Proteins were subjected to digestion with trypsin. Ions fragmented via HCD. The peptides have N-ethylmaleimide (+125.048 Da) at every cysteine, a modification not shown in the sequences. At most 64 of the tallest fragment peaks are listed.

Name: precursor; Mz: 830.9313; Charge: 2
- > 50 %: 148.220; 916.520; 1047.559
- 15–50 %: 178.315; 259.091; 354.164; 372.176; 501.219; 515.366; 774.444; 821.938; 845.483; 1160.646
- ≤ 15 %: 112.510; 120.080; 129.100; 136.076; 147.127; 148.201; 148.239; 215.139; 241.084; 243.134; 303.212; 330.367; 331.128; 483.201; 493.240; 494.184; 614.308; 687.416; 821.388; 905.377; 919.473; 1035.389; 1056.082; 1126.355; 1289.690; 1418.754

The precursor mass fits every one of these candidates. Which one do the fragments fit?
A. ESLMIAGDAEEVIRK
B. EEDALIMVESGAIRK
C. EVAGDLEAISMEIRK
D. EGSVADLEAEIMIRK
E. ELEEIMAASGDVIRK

The answer is E.

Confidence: 0.99
Assigned peaks:
y(2) +RK: 303.212
y(4) +VI: 515.366
y(6) +GD: 687.416
y(7) +S: 774.444
y(8) +A: 845.483
y(9) +A: 916.520
y(10) +M: 1047.559
y(11) +I: 1160.646
y(12) +E: 1289.690
b(2) +EL: 243.134
b(3) +E: 372.176
b(4) +E: 501.219
b(5) +I: 614.308
b(3)-H2O: 354.164
a(2): 215.139
int EE-H2O: 241.084
int EE: 259.091